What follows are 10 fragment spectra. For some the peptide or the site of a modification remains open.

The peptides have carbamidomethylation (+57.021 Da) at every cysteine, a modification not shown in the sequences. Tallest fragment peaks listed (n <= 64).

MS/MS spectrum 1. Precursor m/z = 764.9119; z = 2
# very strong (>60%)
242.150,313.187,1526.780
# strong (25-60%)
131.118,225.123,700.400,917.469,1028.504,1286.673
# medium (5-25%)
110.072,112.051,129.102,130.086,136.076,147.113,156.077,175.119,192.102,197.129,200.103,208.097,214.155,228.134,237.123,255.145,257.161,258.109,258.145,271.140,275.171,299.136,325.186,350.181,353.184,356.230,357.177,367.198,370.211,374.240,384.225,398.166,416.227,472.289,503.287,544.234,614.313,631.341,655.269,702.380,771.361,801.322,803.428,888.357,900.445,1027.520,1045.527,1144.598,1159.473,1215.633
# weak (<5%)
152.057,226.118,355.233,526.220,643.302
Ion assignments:
147.113,y1
275.171,y2
374.240,y3
503.287,y4
631.341,y5
702.380,y6
803.428,y7
917.469,y8
1045.527,y9
1144.598,y10
1215.633,y11
1286.673,y12
242.150,b2
313.187,b3
384.225,b4
129.102,y1-18
130.086,y1-17
257.161,y2-18
258.145,y2-17
356.230,y3-18
614.313,y5-17
900.445,y8-17
1027.520,y9-18
1028.504,y9-17
225.123,b2-17
367.198,b4-17
214.155,a2
200.103,QA internal
228.134,VQ internal
258.109,QE internal
271.140,QAA internal
357.177,QEV internal
370.211,QAAV internal
Sequence: LQAAVQNTAQEVQK as its M+1 isotope, probability 99%
Elemental formula: C64H110N20O23
Matched intensity: 62%
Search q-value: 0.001
Precursor neutral mass: 1527.809 Da (M+1 peak)
Residues whose order the peaks leave open: L1-Q2

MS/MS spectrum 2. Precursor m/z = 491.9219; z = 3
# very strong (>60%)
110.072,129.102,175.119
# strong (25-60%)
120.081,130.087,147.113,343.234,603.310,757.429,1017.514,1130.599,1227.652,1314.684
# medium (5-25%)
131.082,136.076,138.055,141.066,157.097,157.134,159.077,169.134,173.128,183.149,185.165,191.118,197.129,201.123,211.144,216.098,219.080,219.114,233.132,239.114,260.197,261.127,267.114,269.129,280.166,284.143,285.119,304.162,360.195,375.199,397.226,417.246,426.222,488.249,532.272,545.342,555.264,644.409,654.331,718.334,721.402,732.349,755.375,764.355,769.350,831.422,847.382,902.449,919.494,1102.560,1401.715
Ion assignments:
175.119,y1
304.162,y2
488.249,y4
757.429,y6
1017.514,y8
1130.599,y9
1227.652,y10
1314.684,y11
1401.715,y12
159.077,b2
141.066,b2-18
131.082,a2
Sequence: ASSPLMELRPSER as its M+1 isotope, probability 99%
Elemental formula: C61H105N19O21S
Matched intensity: 26%
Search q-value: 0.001
Precursor neutral mass: 1472.744 Da (M+1 peak)
Residues whose order the peaks leave open: M6-E7, L8-R9, P10-S11

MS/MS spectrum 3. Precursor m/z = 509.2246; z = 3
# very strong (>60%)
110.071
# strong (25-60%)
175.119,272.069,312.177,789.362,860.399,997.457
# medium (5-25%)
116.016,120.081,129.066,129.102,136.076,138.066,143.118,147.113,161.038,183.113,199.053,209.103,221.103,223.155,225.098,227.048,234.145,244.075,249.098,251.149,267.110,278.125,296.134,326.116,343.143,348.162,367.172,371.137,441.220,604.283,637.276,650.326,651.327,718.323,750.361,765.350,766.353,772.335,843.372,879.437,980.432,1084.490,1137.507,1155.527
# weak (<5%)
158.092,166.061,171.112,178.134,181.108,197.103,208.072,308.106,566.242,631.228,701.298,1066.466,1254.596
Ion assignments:
175.119,y1
312.177,y2
441.220,y3
604.283,y4
718.323,y5
789.362,y6
860.399,y7
997.457,y8
1084.490,y9
1155.527,y10
1254.596,y11
272.069,b2
371.137,b3
158.092,y1-17
701.298,y5-17
772.335,y6-17
843.372,y7-17
980.432,y8-17
1137.507,y10-18
244.075,a2
343.143,a3
143.118,VA-28 internal
171.112,VA internal
181.108,HA-28 internal
197.103,SH-28 internal
209.103,HA internal
225.098,SH internal
249.098,EH-18 internal
267.110,EH internal
278.125,ASH-18 internal
296.134,ASH internal
367.172,ASHA internal
110.071,immonium H
136.076,immonium Y
Sequence: CQ[Ammonia-loss]VASHAANYEHR, probability 90%
Elemental formula: C63H92N22O21S
Precursor error: -0.5 ppm
Matched intensity: 67%
Precursor neutral mass: 1524.652 Da
Residues whose order the peaks leave open: C1-Q2

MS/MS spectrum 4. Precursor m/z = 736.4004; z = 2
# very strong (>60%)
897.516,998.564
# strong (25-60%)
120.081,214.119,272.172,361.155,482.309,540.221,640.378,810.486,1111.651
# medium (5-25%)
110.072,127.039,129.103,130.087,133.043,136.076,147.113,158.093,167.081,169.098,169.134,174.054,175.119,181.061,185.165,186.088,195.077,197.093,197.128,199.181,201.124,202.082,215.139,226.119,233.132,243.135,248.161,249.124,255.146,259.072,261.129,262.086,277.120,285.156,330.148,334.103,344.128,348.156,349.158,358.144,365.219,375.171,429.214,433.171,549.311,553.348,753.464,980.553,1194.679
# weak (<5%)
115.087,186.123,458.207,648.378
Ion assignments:
175.119,y1
272.172,y2
482.309,y4
553.348,y5
640.378,y6
753.464,y7
810.486,y8
897.516,y9
998.564,y10
1111.651,y11
214.119,b2
361.155,b3
158.093,y1-17
255.146,y2-17
980.553,y10-18
1194.679,y12-64
197.093,b2-17
344.128,b3-17
186.123,a2
169.098,AP internal
197.128,LT-18 internal
201.124,LS internal
215.139,LT internal
233.132,M[Oxidation]L-28 internal
261.129,M[Oxidation]L internal
262.086,NM[Oxidation] internal
375.171,NM[Oxidation]L internal
Sequence: VNM[Oxidation]LTSGLSAPLPR, probability 99%
Elemental formula: C63H110N18O20S
Precursor error: -0.1 ppm
Matched intensity: 61%
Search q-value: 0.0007
Precursor neutral mass: 1470.786 Da
Specificity: one end was not made by the enzyme
Residues whose order the peaks leave open: V1-N2, P11-L12

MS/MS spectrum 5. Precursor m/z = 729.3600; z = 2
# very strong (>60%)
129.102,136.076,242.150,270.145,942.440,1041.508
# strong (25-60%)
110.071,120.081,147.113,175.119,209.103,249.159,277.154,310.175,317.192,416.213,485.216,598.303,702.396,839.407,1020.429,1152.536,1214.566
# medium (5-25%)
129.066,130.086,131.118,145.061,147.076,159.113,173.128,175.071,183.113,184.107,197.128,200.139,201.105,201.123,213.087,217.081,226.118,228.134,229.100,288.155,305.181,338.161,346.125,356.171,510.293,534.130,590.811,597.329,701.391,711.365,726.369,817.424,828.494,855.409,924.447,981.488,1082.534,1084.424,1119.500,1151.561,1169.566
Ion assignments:
147.113,y1
310.175,y2
510.293,y4
597.329,y5
726.369,y6
855.409,y7
942.440,y8
1041.508,y9
1169.566,y10
175.071,b2
288.155,b3
416.213,b4
129.102,y1-18
130.086,y1-17
1151.561,y10-18
1152.536,y10-17
270.145,b3-18
147.076,a2
346.125,SEE internal
136.076,immonium Y
Sequence: SSLQVSEESSLYK as its M+1 isotope, probability 99%
Elemental formula: C62H101N15O25
Matched intensity: 40%
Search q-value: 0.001
Precursor neutral mass: 1456.705 Da (M+1 peak)
Residues whose order the peaks leave open: S10-L11

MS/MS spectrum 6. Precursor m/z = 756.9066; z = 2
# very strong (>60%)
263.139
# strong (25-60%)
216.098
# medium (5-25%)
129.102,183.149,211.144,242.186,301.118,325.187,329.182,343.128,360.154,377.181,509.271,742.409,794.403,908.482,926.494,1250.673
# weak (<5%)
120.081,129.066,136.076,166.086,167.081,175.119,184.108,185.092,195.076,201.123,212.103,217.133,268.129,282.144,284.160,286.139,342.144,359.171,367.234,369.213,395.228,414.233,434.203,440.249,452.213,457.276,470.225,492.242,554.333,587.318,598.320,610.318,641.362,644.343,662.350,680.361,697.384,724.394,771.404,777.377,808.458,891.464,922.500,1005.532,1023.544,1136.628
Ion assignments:
166.086,y1
263.139,y2
377.181,y3
587.318,y5
771.404,y7
216.098,b2
329.182,b3
457.276,b4
554.333,b5
641.362,b6
742.409,b7
926.494,b9
1023.544,b10
1136.628,b11
1250.673,b12
359.171,y3-18
360.154,y3-17
697.384,y13-18^2
440.249,b4-17
724.394,b7-18
908.482,b9-18
1005.532,b10-18
167.081,PS-18 internal
183.149,PI-28 internal
184.108,NP-28 internal
185.092,PS internal
211.144,PI internal
212.103,NP internal
242.186,LK internal
268.129,PST-18 internal
282.144,PSP internal
286.139,PST internal
325.187,PIN internal
395.228,PSPI internal
414.233,KPST internal
470.225,PSTPS internal
509.271,PSPIN internal
120.081,immonium F
Sequence: TNLKPSTPSPINPF, probability 99%
Elemental formula: C69H109N17O21
Precursor error: +0.2 ppm
Matched intensity: 79%
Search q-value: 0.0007
Precursor neutral mass: 1511.799 Da
Specificity: one end was not made by the enzyme
Residues whose order the peaks leave open: T1-N2, P8-S9

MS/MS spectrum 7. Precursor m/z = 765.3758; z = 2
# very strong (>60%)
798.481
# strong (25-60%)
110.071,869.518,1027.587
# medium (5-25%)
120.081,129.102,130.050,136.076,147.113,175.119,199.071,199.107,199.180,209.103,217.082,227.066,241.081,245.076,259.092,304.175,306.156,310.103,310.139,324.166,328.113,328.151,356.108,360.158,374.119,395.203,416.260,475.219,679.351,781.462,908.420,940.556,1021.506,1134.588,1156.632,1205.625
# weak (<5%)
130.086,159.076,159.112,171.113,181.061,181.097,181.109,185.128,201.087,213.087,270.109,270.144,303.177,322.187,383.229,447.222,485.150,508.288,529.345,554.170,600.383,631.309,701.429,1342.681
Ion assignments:
175.119,y1
303.177,y2
416.260,y3
529.345,y4
600.383,y5
701.429,y6
798.481,y7
869.518,y8
940.556,y9
1027.587,y10
1156.632,y11
245.076,b2
374.119,b3
781.462,y7-17
227.066,b2-18
356.108,b3-18
485.150,b4-18
217.082,a2
159.076,SA internal
171.113,PT-28 internal
181.097,PT-18 internal
185.128,AL internal
199.107,PT internal
241.081,EE-18 internal
259.092,EE internal
270.144,APT internal
383.229,PTAL internal
Sequence: EDEESAAPTALLQR, probability 99%
Elemental formula: C63H104N18O26
Precursor error: +0.1 ppm
Matched intensity: 53%
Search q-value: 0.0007
Precursor neutral mass: 1528.737 Da
Residues whose order the peaks leave open: E1-D2

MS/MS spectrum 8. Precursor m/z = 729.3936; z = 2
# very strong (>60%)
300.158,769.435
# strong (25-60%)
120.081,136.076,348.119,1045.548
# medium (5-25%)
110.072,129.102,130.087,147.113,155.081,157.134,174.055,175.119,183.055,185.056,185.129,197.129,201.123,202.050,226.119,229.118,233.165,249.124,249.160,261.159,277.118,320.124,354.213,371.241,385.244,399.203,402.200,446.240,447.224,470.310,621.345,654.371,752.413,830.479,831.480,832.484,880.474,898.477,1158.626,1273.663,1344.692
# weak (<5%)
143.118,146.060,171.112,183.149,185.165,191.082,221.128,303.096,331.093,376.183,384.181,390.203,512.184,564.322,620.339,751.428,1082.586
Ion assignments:
175.119,y1
371.241,y3
470.310,y4
769.435,y6
898.477,y7
1045.548,y8
1158.626,y9
1273.663,y10
1344.692,y11
185.129,b2
300.158,b3
354.213,y3-17
752.413,y6-17
880.474,y7-18
157.134,a2
197.129,VP internal
201.123,DI-28 internal
229.118,DI internal
233.165,IF-28 internal
249.124,FE-28 internal
261.159,IF internal
277.118,FE internal
390.203,IFE internal
399.203,PW[Oxidation]V internal
447.224,ADIF internal
120.081,immonium F
Sequence: IADIFEPW[Oxidation]VPVR, probability 65%; alternatively IADIFEP[Oxidation]WVPVR, probability 10%; alternatively another sequence or form, probability 25%
Localization is not certain.
Precursor neutral mass: 1456.773 Da

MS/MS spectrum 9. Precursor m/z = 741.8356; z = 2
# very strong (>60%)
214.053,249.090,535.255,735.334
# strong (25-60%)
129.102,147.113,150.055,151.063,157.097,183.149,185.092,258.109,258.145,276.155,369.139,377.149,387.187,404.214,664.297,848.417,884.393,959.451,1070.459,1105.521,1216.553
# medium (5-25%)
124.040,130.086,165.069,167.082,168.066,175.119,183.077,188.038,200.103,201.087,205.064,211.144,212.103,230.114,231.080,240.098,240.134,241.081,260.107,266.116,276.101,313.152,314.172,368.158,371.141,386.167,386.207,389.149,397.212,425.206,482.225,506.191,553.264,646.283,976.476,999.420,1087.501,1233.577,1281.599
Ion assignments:
147.113,y1
276.155,y2
404.214,y3
535.255,y4
664.297,y5
735.334,y6
848.417,y7
976.476,y8
1105.521,y9
553.264,y9^2
1233.577,y10
249.090,b2
377.149,b3
506.191,b4
129.102,y1-18
130.086,y1-17
258.145,y2-18
386.207,y3-18
387.187,y3-17
646.283,y5-18
959.451,y8-17
1087.501,y9-18
1216.553,y10-17
185.092,b2-64
231.080,b2-18
313.152,b3-64
183.077,AE-18 internal
201.087,AE internal
230.114,QE-28 internal
240.098,QE-18 internal
258.109,QE internal
260.107,MQ internal
276.101,M[Oxidation]Q internal
314.172,LAE internal
368.158,QEQ-18 internal
371.141,EMQ-18 internal
386.167,QEQ internal
389.149,EMQ internal
Sequence: TM[Oxidation]QEQLAEMQEK as its M+1 isotope, probability 99%
Elemental formula: C59H100N16O24S2
Matched intensity: 63%
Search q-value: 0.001
Precursor neutral mass: 1481.657 Da (M+1 peak)
Residues whose order the peaks leave open: T1-M2

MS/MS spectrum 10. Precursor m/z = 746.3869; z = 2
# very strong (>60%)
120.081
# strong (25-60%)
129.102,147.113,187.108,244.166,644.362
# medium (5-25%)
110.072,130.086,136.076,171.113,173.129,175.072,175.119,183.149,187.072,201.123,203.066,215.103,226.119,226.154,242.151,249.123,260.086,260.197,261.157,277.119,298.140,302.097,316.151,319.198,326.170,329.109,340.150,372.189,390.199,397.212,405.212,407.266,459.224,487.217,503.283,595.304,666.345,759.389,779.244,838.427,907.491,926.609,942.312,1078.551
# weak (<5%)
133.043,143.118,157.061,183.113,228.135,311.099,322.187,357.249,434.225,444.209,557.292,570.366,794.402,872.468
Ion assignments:
147.113,y1
261.157,y2
390.199,y3
503.283,y4
666.345,y5
794.402,y6
907.491,y7
171.113,b2
129.102,y1-18
130.086,y1-17
372.189,y3-18
143.118,a2
136.076,immonium Y
Sequence: LGEDGILQYLENK, probability 99%
Elemental formula: C66H106N16O23
Precursor error: -1.6 ppm
Matched intensity: 22%
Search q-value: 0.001
Precursor neutral mass: 1490.759 Da
Specificity: one end was not made by the enzyme
Residues whose order the peaks leave open: L1-G2, E3-I6

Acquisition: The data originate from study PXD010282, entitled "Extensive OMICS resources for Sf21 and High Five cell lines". The study's record names Spodoptera frugiperda and Trichoplusia ni. Digestion was done with trypsin. Fragment peaks have been charge-reduced to 1+ wherever their charge could be determined.